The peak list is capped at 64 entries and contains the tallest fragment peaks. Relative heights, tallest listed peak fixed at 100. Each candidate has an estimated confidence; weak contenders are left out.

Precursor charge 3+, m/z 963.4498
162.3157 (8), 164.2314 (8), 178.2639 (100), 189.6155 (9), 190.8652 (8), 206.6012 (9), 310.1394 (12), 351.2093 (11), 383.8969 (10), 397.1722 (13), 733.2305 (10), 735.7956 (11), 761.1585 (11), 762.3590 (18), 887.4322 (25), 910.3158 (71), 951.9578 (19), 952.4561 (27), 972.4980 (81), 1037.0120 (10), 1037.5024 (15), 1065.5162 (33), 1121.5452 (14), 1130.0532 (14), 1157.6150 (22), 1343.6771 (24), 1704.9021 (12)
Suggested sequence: EPTSSEQGGLEGSGSAAGEGKPILSEEER
Certainty: 0.90
Modified residues: none | Elemental formula: C117H190N34O51 | Monoisotopic mass: 2887.3319 Da | Mass error: -1.5 ppm | Explained intensity: 47% | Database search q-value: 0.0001 | Observed mass: 2887.328 Da | Residues the ladder does not order: E1-Q7, G9-L10, G12-A17, G18-E19, G20-K21, P22-I23, L24-R29
What each peak is: 762.3590 = y(6)+, 972.4980 = y(8)+ +PI, 1157.6150 = y(10)+ +GK, 1343.6771 = y(12)+ +GE, 887.4322 = y(18)++, 951.9578 = y(19)++ +E, 1037.0120 = y(21)++ +GL, 1065.5162 = y(22)++ +G, 310.1394 = b(3)-H2O+, 397.1722 = b(4)-H2O+, 952.4561 = y(19)++ M+1

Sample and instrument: Enzyme: trypsin. Spectra from Orbitrap Fusion Lumos, fragmentation method HCD.